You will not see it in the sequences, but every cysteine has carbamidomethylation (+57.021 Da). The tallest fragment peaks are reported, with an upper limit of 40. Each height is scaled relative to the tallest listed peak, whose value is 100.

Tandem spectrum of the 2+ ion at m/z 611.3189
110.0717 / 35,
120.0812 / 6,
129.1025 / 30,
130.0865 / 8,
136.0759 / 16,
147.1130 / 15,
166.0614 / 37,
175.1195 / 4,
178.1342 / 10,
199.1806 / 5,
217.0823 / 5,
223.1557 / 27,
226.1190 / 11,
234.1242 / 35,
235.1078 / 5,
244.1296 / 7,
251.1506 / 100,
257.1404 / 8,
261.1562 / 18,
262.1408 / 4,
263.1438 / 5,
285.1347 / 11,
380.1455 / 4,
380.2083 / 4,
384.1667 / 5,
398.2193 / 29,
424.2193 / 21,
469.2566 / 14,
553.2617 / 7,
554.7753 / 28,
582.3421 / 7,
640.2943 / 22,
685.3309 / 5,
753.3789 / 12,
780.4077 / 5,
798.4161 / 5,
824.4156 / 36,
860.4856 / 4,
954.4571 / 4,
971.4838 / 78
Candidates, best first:
* LHFAISEYNK (very strong, 99%)
PTMs: none | Monoisotopic mass: 1220.6190 Da | Error: +3.5 ppm | Neutral mass: 1220.623 Da | Residues the ladder does not order: none
Ions assigned: y1 = 147.1130, y2 = 261.1562, y3 = 424.2193, y4 = 553.2617, y5 = 640.2943, y6 = 753.3789, y7 = 824.4156, y8 = 971.4838, y9++ = 554.7753, b2 = 251.1506, b3 = 398.2193, b4 = 469.2566, b5 = 582.3421, b7 = 798.4161, y1-H2O = 129.1025, y1-NH3 = 130.0865, y2-NH3 = 244.1296, y8-NH3 = 954.4571, b3-H2O = 380.2083, b7-H2O = 780.4077, a2 = 223.1557, int(SE) = 217.0823, int(HF-CO) = 257.1404, int(HF) = 285.1347, int(SEY) = 380.1455, Imm-H = 110.0717, Imm-F = 120.0812, Imm-Y = 136.0759

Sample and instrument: The sample was obtained from Homo sapiens. Conditions of this sample: material: stimulated saliva; extract: LysC and trypsin digest; method: nano-LC C18 reversed phase, Q Exactive HF, top12 DDA HCD. Fragmented using HCD.